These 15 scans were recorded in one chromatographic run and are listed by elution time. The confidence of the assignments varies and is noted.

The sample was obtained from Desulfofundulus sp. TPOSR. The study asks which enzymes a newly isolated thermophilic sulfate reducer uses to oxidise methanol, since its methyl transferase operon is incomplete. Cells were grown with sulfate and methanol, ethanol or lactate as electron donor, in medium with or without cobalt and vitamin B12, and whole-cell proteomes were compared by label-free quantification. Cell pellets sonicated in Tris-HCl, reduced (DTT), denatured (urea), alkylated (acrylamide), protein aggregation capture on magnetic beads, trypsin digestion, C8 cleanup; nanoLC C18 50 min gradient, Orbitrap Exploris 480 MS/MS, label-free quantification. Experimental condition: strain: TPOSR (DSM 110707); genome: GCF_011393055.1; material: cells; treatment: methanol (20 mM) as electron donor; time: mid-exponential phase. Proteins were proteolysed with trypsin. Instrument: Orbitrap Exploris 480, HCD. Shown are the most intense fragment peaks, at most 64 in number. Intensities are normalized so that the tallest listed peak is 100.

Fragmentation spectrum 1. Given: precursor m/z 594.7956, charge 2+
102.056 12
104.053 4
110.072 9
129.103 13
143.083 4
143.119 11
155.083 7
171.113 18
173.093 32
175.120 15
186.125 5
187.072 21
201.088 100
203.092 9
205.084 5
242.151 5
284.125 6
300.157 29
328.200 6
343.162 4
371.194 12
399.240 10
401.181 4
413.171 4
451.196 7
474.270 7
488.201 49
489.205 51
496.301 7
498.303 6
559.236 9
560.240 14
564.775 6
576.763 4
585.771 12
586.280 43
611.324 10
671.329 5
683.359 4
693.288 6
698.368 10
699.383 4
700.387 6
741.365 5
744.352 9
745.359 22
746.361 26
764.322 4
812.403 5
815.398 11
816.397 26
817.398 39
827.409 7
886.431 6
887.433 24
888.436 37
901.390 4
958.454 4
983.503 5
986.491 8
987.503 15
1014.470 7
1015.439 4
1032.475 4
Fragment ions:
ion	m/z
y1 +R	175.120
y4 +AHI	496.301
y8	1032.475
b3 +RDE	401.181
b5 +YE	693.288
b6 +A	764.322
b7 +H	901.390
b7++	451.196
b8 +I	1014.470
prec-NH3++	586.280
imm E	102.056
imm H	110.072
Rank 1: RDEYEAHIR
Estimated confidence: tentative, 60%
Other candidates: none of these, tentative, 40%

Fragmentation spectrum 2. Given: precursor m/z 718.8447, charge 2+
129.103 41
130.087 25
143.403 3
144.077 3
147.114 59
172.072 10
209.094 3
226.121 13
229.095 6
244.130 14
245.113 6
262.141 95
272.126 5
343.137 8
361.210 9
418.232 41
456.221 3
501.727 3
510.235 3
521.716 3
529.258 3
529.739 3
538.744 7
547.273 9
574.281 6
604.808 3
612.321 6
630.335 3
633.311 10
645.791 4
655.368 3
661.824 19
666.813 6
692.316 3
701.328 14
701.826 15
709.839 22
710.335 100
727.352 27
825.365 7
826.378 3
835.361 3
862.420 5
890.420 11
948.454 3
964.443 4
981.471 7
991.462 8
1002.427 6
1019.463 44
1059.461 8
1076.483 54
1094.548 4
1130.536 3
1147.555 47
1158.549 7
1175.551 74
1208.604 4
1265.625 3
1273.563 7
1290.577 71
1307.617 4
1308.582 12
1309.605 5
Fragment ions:
ion	m/z
y1 +K	147.114
y2 +D	262.141
y3 +V	361.210
y4 +G	418.232
y5 +E	547.273
y6 +Y	710.335
y7 +D	825.365
y8 +R	981.471
y9 +I	1094.548
y10 +N	1208.604
y10++	604.808
y11 +G	1265.625
y11++	633.311
y12++ +G	661.824
b2 +NG	172.072
b3 +G	229.095
b4 +N	343.137
b5 +I	456.221
b6 +R	612.321
b7 +D	727.352
b8 +Y	890.420
b9 +E	1019.463
b9++	510.235
b10 +G	1076.483
b10++	538.744
b11 +V	1175.551
b12 +D	1290.577
b12++	645.791
y1-H2O	129.103
y1-NH3	130.087
y2-H2O	244.130
y2-NH3	245.113
y5-H2O	529.258
y8-NH3	964.443
b9-NH3	1002.427
b9-NH3++	501.727
b10-NH3	1059.461
b10-H2O++	529.739
b12-NH3	1273.563
a2	144.077
a8	862.420
a9	991.462
a11	1147.555
prec-H2O++	709.839
int GVD	272.126
Rank 1: NGGNIRDYEGVDK
Estimated confidence: firm, 99%

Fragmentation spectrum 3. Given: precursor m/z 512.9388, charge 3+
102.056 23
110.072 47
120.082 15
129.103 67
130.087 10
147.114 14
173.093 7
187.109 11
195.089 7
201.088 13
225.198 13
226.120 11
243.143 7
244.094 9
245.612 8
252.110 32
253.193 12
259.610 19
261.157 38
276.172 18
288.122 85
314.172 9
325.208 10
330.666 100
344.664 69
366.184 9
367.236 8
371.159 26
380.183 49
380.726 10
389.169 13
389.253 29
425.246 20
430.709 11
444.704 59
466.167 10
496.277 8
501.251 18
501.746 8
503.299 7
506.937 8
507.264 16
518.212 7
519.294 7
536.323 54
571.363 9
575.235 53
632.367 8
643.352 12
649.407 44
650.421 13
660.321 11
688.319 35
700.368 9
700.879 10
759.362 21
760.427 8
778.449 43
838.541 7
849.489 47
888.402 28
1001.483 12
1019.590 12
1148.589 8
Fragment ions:
ion	m/z
y1 +K	147.114
y2 +N	261.157
y3 +K	389.253
y4 +F	536.323
y5 +L	649.407
y5++	325.208
y6 +E	778.449
y7 +A	849.489
y7++	425.246
y9 +GL	1019.590
y11++ +HE	643.352
y12++ +N	700.368
b2 +HN	252.110
b3 +H	389.169
b3++	195.089
b4 +E	518.212
b4++	259.610
b5 +G	575.235
b5++	288.122
b6 +L	688.319
b6++	344.664
b7 +A	759.362
b7++	380.183
b8 +E	888.402
b8++	444.704
b9 +L	1001.483
b9++	501.251
y1-H2O	129.103
y1-NH3	130.087
y4-NH3	519.294
y6-H2O++	380.726
b3-H2O	371.159
a6	660.321
prec-H2O+++	506.937
prec-NH3+++	507.264
int AE-CO	173.093
int AE	201.088
int FK	276.172
int LAE	314.172
int LFKN	503.299
imm E	102.056
imm H	110.072
imm F	120.082
Rank 1: HNHEGLAELFKNK
Estimated confidence: firm, 99%

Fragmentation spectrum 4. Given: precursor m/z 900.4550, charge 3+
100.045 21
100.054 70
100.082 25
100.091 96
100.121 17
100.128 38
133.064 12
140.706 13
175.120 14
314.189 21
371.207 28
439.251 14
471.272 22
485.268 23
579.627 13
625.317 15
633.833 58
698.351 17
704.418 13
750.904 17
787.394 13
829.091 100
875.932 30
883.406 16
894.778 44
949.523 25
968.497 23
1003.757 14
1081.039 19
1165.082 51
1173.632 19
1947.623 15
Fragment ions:
ion	m/z
y1 +R	175.120
y5	471.272
y6++ +R	314.189
y10++	485.268
y13++ +PAE	633.833
y14++ +E	698.351
y17++ +PEE	875.932
y21++	1081.039
y23++ +PA	1165.082
y24+++ +R	829.091
b3 +VDR	371.207
b9	949.523
y13-NH3++	625.317
prec-NH3+++	894.778
Rank 1: VDRPAPEALPEEEPAEAAAERPAGAR
Estimated confidence: good, 90%

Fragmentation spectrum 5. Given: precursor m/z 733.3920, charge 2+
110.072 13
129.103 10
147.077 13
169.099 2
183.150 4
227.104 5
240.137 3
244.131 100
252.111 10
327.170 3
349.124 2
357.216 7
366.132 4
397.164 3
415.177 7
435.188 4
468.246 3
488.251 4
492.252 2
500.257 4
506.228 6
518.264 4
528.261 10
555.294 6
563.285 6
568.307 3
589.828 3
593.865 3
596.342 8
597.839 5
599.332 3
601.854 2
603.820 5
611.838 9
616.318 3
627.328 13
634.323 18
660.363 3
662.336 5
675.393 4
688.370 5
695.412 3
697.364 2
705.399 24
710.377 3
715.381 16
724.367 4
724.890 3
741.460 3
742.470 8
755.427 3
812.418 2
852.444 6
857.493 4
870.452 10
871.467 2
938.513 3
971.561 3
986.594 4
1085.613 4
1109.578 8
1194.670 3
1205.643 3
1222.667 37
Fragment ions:
ion	m/z
y1 +Q	147.077
y2 +P	244.131
y3 +L	357.216
y6 +PAA	596.342
b2 +HN	252.111
b3 +Y	415.177
b4 +L	528.261
b5 +V	627.328
b6 +K	755.427
b7 +D	870.452
b10 +PAA	1109.578
b10++	555.294
b11 +L	1222.667
b11++	611.838
b12++ +P	660.363
y2-NH3	227.104
y11-NH3++	599.332
b3-H2O	397.164
b7-H2O	852.444
b11-NH3	1205.643
a11	1194.670
prec-NH3++	724.890
int PA	169.099
int PAA	240.137
imm H	110.072
Rank 1: HNYLVKDPAALPQ
Estimated confidence: good, 90%

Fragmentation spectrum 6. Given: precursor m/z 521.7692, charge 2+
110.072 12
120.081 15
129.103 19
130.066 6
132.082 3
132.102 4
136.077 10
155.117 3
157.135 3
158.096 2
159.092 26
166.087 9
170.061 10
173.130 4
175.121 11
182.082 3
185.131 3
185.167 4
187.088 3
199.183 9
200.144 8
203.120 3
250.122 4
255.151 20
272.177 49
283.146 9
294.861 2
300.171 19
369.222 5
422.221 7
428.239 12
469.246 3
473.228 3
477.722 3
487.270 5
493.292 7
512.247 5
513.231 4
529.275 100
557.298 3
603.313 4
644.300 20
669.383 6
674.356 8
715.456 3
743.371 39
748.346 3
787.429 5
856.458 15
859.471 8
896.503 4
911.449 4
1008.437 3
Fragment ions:
ion	m/z
y1 +R	175.121
y4 +PQE	529.275
y5 +D	644.300
y6 +V	743.371
y7 +L	856.458
b2 +WL	300.171
y4-NH3	512.247
a2	272.177
imm W	159.092
Rank 1: WLVDPQER
Estimated confidence: good, 90%

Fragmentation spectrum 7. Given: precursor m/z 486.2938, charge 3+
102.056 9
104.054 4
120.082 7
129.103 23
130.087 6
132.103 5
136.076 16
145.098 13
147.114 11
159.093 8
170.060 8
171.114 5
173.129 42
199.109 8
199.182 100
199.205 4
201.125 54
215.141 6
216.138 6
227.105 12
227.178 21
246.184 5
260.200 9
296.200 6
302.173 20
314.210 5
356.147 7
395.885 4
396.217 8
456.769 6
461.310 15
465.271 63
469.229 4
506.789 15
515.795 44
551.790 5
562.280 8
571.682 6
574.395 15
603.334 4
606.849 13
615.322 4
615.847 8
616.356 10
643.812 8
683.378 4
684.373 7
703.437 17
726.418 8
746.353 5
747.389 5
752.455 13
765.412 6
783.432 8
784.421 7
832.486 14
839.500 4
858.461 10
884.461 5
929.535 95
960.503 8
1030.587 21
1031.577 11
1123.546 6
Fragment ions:
ion	m/z
y1 +K	147.114
y2 +V	246.184
y4 +SK	461.310
y5 +I	574.395
y6 +Q(+0.98)	703.437
y7 +E	832.486
y8 +P	929.535
y8++	465.271
y9 +T	1030.587
y9++	515.795
y11++ +SL	615.847
b2 +LI	227.178
b3 +S	314.210
y1-H2O	129.103
y1-NH3	130.087
y9-H2O++	506.789
y11-H2O++	606.849
b3-H2O	296.200
a2	199.182
int TP-CO	171.114
int IS-CO	173.129
int TP	199.109
int IS	201.125
int LT	215.141
int PE	227.105
int SLT	302.173
int PEQ(+0.98)	356.147
int PEQ(+0.98)I	469.229
imm E	102.056
Rank 1: LISLTPEQ(+0.98)ISKVK
Estimated confidence: firm, 99%

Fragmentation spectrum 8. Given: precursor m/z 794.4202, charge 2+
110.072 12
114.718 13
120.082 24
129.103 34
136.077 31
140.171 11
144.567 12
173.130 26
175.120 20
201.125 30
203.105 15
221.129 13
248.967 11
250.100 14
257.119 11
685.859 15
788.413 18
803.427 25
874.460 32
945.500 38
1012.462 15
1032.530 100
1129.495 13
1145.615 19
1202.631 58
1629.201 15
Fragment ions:
ion	m/z
y1 +R	175.120
y8	803.427
y9 +A	874.460
y10 +A	945.500
y11 +S	1032.530
y12 +L	1145.615
y13 +G	1202.631
b2 +SL	201.125
a2	173.130
Rank 1: SLGQGLSAANGMALAAR
Estimated confidence: firm, 99%

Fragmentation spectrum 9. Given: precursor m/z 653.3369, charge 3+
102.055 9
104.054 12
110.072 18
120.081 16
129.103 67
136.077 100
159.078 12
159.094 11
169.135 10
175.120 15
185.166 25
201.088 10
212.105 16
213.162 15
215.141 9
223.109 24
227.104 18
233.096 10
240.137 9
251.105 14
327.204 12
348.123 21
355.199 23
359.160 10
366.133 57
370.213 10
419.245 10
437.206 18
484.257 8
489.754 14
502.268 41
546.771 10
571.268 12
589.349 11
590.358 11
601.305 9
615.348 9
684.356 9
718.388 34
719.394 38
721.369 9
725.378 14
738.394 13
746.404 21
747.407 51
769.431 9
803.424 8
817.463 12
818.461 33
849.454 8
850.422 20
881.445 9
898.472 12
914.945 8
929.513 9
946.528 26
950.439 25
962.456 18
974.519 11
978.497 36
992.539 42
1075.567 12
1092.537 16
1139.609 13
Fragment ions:
ion	m/z
y3 +HTI	370.213
y6 +AHF	725.378
y9 +PGI	992.539
y10 +F	1139.609
y13++ +PEK	747.407
b2 +YS	251.105
b3 +D	366.133
b13++	721.369
y2-H2O	215.141
y9-H2O	974.519
y13-H2O++	738.394
b2-H2O	233.096
b3-H2O	348.123
a2	223.109
int PEK	355.199
int PEKF	502.268
imm E	102.055
imm H	110.072
imm F	120.081
imm Y	136.077
Rank 1: YSDVPEKFPGIAHFHTI
Estimated confidence: firm, 99%

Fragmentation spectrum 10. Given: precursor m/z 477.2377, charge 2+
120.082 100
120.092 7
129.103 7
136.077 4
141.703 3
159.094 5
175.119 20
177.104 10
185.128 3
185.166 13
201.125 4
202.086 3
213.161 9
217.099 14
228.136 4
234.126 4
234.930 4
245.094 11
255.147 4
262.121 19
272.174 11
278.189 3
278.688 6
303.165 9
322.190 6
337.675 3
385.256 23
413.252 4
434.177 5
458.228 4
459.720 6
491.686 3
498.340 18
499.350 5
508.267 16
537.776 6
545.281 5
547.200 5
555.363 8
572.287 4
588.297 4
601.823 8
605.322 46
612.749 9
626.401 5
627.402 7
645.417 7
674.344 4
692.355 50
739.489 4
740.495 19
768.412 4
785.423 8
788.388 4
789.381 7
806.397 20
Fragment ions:
ion	m/z
y1 +R	175.119
y2 +F	322.190
y3 +W	508.267
y4 +P	605.322
y4++	303.165
y5 +S	692.355
y6 +N	806.397
b2 +FN	262.121
y4-NH3	588.297
y5-H2O	674.344
y5-H2O++	337.675
y6-H2O	788.388
y6-NH3	789.381
b2-NH3	245.094
a2	234.126
imm F	120.082
imm W	159.094
Rank 1: FNSPWFR
Estimated confidence: firm, 99%

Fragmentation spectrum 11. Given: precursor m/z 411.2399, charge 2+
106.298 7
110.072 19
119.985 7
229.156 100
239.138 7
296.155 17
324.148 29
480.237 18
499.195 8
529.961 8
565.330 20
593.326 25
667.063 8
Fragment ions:
ion	m/z
y2 +PI	229.156
b4	480.237
b5 +L	593.326
imm H	110.072
Rank 1: GHRELPI
Estimated confidence: speculative, 25%
Other candidates: none of these, fair, 75%

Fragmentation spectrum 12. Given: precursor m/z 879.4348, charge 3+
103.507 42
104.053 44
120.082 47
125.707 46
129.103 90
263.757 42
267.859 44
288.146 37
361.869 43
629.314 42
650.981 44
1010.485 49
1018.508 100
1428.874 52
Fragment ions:
ion	m/z
y17++	1018.508
b11++	629.314
imm F	120.082
Rank 1: KDEARQFPDAVDEVLGFDELWR with an M+1 precursor
Estimated confidence: speculative, 35%
Other candidates: none of these, fair, 65%

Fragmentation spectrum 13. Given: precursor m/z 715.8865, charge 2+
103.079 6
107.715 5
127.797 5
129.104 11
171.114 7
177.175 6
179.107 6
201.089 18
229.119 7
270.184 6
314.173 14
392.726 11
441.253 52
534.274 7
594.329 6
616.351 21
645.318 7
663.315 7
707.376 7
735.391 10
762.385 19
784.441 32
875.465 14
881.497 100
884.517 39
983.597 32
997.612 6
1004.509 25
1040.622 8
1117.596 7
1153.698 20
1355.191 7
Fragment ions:
ion	m/z
y4	534.274
y5 +E	663.315
y6 +V	762.385
y7 +L	875.465
y8 +E	1004.509
y9 +L	1117.596
b2 +AE	201.089
b3 +L	314.173
prec-NH3++	707.376
Rank 1: AELLELVEMEVR
Estimated confidence: firm, 99%

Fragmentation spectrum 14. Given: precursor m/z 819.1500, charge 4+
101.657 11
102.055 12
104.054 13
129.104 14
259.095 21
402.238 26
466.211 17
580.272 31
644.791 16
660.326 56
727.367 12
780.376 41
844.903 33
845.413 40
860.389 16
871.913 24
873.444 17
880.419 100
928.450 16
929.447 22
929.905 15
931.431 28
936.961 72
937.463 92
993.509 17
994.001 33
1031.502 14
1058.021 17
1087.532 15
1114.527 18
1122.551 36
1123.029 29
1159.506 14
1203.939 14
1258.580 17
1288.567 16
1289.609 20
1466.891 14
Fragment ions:
ion	m/z
y4	402.238
y7 +GNS	660.326
y9 +NV	873.444
y15++	780.376
y16++ +E	844.903
y17++ +A	880.419
y18++ +L	936.961
y19++ +I	993.509
y20++ +E	1058.021
y21++ +E	1122.551
b8	860.389
b9 +A	931.431
b9++	466.211
b11++ +VE	580.272
b12 +E	1288.567
b12++	644.791
y1-H2O	129.104
y17-NH3++	871.913
y18-NH3++	928.450
a1	102.055
int EE	259.095
imm M	104.054
y18++ iso1	937.463
Rank 1: EAKGDLMDAVEEILAETN(+0.98)RENANVGNSPSAK
Estimated confidence: tentative, 45%
Other candidates: EAKGDLMDAVEEILAETNREN(+0.98)ANVGNSPSAK, tentative, 40%; none of these, speculative, 15%

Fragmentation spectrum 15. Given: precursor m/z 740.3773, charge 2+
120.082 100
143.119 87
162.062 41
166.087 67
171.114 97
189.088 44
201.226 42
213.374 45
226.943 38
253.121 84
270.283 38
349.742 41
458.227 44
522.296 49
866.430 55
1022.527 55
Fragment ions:
ion	m/z
y1 +F	166.087
y2 +S	253.121
y9	1022.527
b2 +AV	171.114
b5 +ADT	458.227
b9	866.430
a2	143.119
int TS	189.088
int PPDVL	522.296
imm F	120.082
Rank 1: AVADTPPDVLFTSF
Estimated confidence: good, 90%